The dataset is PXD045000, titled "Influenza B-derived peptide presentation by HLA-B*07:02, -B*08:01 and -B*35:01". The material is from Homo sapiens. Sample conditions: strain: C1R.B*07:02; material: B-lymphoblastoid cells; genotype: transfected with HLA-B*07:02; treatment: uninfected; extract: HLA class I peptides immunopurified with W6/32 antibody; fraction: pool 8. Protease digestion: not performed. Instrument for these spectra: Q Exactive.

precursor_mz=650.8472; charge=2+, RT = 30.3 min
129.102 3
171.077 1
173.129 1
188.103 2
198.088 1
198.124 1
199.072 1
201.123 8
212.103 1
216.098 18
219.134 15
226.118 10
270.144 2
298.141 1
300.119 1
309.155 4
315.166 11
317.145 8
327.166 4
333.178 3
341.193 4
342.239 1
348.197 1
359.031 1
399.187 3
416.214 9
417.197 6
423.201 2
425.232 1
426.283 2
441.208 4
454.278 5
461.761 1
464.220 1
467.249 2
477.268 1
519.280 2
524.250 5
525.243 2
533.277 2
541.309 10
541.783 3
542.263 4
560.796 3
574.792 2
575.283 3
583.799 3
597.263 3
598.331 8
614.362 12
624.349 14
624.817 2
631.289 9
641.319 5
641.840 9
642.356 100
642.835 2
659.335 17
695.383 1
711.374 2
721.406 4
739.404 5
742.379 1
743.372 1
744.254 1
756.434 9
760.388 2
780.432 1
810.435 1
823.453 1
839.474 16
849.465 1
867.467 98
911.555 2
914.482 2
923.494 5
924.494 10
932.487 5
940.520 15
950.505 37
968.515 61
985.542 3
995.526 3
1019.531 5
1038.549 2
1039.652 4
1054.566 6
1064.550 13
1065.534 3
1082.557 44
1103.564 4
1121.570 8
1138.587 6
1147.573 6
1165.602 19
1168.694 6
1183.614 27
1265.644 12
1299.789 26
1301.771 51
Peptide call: SPRISTPQTNTV [high]
Mass error: +1.2 ppm; Intensity explained: 73%; Bond coverage: 9 of 11; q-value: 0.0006; Residues whose order the peaks leave open: S1-R3
Peaks accounted for: 188.103 internal-TN-CO, 198.088 internal-TN-H2O, 198.124 internal-PQ-CO, 201.123 y2-H2O, 216.098 internal-TN, 219.134 y2, 226.118 internal-PQ, 309.155 internal-TPQ-H2O, 315.166 y3-H2O, 317.145 internal-TNT, 327.166 internal-TPQ, 333.178 y3, 341.193 b3, 416.214 y4-H2O, 417.197 y4-NH3, 425.232 b8-H2O^2, 426.283 a4, 441.208 internal-PQTN, 454.278 b4, 541.309 b5, 541.783 b10^2, 583.799 b11-NH3^2, 598.331 y11-H2O^2, 614.362 a6, 624.349 b6-H2O, 641.319 y6-H2O, 641.840 prec-H2O^2, 642.356 b6, 659.335 y6, 739.404 b7, 742.379 y7-H2O, 760.388 y7, 839.474 a8, 849.465 b8-H2O, 867.467 b8, 940.520 a9, 950.505 b9-H2O, 968.515 b9, 1054.566 a10, 1064.550 b10-H2O, 1065.534 b10-NH3, 1082.557 b10, 1165.602 b11-H2O, 1183.614 b11